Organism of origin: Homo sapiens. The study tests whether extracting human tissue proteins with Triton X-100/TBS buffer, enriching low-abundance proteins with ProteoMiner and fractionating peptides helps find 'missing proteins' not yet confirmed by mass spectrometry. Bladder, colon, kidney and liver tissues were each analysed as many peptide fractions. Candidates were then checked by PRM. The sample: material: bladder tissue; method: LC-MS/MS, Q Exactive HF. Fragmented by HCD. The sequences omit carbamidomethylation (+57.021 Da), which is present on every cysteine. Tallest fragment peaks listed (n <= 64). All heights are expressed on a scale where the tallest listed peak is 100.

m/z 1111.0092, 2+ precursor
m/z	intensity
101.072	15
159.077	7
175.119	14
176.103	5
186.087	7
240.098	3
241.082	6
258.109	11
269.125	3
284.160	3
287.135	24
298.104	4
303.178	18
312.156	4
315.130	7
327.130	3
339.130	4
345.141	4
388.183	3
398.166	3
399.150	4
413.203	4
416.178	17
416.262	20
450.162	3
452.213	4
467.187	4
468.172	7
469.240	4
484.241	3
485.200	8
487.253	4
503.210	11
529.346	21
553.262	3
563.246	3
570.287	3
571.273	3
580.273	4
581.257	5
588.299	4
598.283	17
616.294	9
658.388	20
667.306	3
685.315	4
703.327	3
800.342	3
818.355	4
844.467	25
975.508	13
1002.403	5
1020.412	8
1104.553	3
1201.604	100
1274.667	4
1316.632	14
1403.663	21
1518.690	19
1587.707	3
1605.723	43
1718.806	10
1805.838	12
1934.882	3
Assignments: y9 at 1201.604, y13 at 1605.723, y6 at 844.467, b3 at 287.135, y4 at 529.346, y11 at 1403.663, y5 at 658.388, y3 at 416.262, y12 at 1518.690, y2 at 303.178, b4 at 416.178, b6-H2O at 598.283, Imm-Q at 101.072, y1 at 175.119, y10 at 1316.632, y7 at 975.508, y15 at 1805.838, QE internal at 258.109, b5 at 503.210, y14 at 1718.806, b6 at 616.294, b10 at 1020.412, b5-H2O at 485.200, b2 at 159.077, GQ internal at 186.087, GQE internal at 315.130, b10-H2O at 1002.403, b8 at 818.355, b4-NH3 at 399.150, b7-H2O at 685.315, a6 at 588.299, QES internal at 345.141, b3-H2O at 269.125, b4-H2O at 398.166, b8-H2O at 800.342, b7 at 703.327, QES-H2O internal at 327.130, a4 at 388.183, y13-H2O at 1587.707, y16 at 1934.882, QE-H2O internal at 240.098, y8 at 1104.553
Peptide: TGQESLSDSDPEMWELLQR (near certain)
Mass error: +1.5 ppm
Explained intensity: 87%
Backbone bonds with an ion: 17 of 18
Neutral mass: 2220.004 Da